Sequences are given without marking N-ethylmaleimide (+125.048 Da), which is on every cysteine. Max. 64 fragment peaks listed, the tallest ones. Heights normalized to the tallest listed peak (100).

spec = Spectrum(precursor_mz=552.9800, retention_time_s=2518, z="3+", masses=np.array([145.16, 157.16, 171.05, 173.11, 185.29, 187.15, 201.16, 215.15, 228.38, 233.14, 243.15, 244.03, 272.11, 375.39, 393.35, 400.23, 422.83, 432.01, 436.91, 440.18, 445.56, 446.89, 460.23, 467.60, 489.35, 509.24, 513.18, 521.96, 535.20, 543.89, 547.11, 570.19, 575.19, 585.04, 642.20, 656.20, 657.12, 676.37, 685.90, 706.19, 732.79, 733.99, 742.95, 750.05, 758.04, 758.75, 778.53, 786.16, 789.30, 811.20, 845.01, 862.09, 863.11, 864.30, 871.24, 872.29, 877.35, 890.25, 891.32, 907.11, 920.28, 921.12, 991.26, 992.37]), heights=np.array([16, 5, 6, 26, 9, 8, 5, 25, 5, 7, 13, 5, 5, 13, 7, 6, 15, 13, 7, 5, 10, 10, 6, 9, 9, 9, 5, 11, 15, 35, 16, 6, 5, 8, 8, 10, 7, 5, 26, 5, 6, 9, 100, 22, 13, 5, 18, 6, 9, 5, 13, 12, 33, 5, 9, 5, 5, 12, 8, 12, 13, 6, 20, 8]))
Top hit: TANSDVVVITSGIPRK - secure, 99%
PTMs: none | Molecular formula: C71H125N21O24 | Calculated monoisotopic mass: 1655.9206 Da | Precursor mass error: -1.5 ppm | Bond coverage: 7 of 15 | Measured neutral mass: 1655.918 Da | Stretches of unproven order: V6-S11, G12-I13, P14-K16
Annotation: {"145.16": "a2", "173.11": "b2", "400.23": "y3", "489.35": "b5", "535.20": "y10++ or b11-H2O++", "543.89": "b11++", "547.11": "prec-H2O+++", "585.04": "y11++", "642.20": "y12++", "685.90": "y13++", "742.95": "y14++", "778.53": "y15++"}

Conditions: The sample was digested using trypsin. Instrument and fragmentation method: Orbitrap Fusion Lumos, HCD. Fragment masses are of low resolution, good to about 0.5 m/z.